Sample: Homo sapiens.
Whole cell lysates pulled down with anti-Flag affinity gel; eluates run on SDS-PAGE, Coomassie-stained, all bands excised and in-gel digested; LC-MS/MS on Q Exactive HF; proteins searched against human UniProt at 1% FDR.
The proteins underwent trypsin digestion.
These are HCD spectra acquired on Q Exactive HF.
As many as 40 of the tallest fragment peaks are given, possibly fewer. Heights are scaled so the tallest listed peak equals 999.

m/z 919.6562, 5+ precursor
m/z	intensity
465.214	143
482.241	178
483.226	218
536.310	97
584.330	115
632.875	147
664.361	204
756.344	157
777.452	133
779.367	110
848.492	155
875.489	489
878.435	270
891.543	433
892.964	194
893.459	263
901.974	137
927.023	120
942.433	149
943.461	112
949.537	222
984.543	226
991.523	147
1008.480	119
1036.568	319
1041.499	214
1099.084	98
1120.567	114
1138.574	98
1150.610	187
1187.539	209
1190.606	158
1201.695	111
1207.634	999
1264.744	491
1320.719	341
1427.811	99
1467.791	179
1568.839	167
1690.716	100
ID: QDGVLQDWVIDDC(cam)IGN(deam)WWRPNFEPPQYPYIPAHITKPK (15%); else QDGVLQDWVIDDC(cam)IGNWWRPN(deam)FEPPQYPYIPAHITKPK (15%); else QDGVLQDWVIDDC(cam)IGNWWRPNFEPPQYPYIPAHITKPK picked at isotope +1 (10%)
Measured neutral mass: 4593.245 Da
Peak identities, assuming the first:
1264.744  y11
875.489  y15²⁺
891.543  y8
1041.499  b9
942.433  b8
632.875  y11²⁺
1427.811  y12